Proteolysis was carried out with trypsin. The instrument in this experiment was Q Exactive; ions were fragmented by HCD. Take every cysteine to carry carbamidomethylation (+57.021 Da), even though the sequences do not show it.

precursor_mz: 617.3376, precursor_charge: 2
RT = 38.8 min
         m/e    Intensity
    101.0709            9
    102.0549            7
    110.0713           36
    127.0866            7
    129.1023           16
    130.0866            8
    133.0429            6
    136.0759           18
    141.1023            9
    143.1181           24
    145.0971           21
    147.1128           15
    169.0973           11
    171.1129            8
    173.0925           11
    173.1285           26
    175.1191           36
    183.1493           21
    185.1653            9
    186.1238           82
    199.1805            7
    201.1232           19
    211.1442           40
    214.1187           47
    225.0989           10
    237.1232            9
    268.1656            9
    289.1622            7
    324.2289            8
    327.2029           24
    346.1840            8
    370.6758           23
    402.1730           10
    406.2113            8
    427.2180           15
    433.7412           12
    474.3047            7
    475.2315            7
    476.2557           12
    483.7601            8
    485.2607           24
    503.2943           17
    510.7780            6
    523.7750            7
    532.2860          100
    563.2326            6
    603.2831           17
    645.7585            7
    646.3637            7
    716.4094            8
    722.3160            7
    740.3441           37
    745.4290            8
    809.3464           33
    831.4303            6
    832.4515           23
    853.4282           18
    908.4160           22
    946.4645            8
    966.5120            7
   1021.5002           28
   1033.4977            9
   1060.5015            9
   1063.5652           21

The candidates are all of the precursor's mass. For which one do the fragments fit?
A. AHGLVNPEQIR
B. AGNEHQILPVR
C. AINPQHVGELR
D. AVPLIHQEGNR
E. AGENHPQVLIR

D, peptide AVPLIHQEGNR. The matched b and y ions number 2 for A, 1 for B, 2 for C, 15 for D and 2 for E.

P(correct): 99%
Peak identities: y1 (175.1191) | y2 (289.1622) | y3 (346.1840) | y4 (475.2315) | y5 (603.2831) | y6 (740.3441) | y6++ (370.6758) | y7 (853.4282) | y7++ (427.2180) | y8 (966.5120) | y8++ (483.7601) | y9 (1063.5652) | y9++ (532.2860) | b2 (171.1129) | b3 (268.1656) | y9-NH3++ (523.7750) | a2 (143.1181) | int(PLI) (324.2289) | imm. Q (101.0709) | imm. E (102.0549) | imm. H (110.0713)
Further peaks fit a co-eluting peptide: NVLVSSNDCVK [z=2] - y1 (147.1128) | b2 (214.1187) | b3 (327.2029) | y3 (406.2113) | y6 (722.3160) | y7 (809.3464) | y8 (908.4160) | y9 (1021.5002)